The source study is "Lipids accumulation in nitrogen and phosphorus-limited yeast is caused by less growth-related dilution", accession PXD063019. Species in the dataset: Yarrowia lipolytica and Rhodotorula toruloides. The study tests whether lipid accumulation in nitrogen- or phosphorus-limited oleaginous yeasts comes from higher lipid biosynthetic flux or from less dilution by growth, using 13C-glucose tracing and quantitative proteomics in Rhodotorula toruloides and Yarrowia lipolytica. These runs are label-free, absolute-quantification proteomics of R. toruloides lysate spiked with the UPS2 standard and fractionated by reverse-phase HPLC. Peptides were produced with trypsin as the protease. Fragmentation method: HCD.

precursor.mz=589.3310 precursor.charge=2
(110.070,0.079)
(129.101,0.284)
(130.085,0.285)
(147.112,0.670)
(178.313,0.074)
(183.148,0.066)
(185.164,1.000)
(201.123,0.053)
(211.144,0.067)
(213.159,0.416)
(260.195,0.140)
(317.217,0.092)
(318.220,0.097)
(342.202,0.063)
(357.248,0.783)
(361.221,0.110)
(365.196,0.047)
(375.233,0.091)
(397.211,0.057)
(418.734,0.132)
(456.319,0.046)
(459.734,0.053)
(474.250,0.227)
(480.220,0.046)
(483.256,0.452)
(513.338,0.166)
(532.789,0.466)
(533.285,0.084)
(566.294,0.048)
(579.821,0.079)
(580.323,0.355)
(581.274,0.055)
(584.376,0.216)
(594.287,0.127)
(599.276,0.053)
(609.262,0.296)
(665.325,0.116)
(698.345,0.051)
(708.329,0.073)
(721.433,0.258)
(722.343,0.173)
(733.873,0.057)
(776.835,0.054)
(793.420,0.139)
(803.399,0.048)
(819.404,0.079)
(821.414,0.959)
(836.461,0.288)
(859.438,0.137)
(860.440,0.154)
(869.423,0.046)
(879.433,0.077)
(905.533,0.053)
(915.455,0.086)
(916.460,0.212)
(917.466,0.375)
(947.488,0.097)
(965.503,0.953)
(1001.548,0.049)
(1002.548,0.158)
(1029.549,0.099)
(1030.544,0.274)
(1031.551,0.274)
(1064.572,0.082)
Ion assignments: a2+ = 185.16, b8+ = 821.41, y9+ = 965.50, y3+ = 357.25, y1+ = 147.11, y10++ = 532.79, y9++ = 483.26, b2+ = 213.16, precursor-H2O++ = 580.32, y8+ = 836.46, y1-NH3+ = 130.09, y1-H2O+ = 129.10, b10+ = 1031.55, y7+ = 721.43, y9-H2O++ = 474.25, y6+ = 584.38, b7+ = 722.34, y5+ = 513.34, y2+ = 260.20, a8+ = 793.42, y8++ = 418.73, b5+ = 594.29, b6+ = 665.33, y7++ = 361.22, y9-H2O+ = 947.49, y10+ = 1064.57, H immonium = 110.07, int(PL) = 211.14, int(PL-CO) = 183.15, b3+ = 342.20, b9++ = 459.73, a5+ = 566.29, b8-H2O+ = 803.40, int(HAGV) = 365.20, y4+ = 456.32
Best match: LVEDHAGVPLK
Assignment confidence: 99%
Modified residues: none | Theoretical neutral mass: 1176.6503 Da | Precursor mass error: -2.4 ppm | Explained intensity: 76% | Bonds covered: 10 of 10 | Termini: one end was not made by the enzyme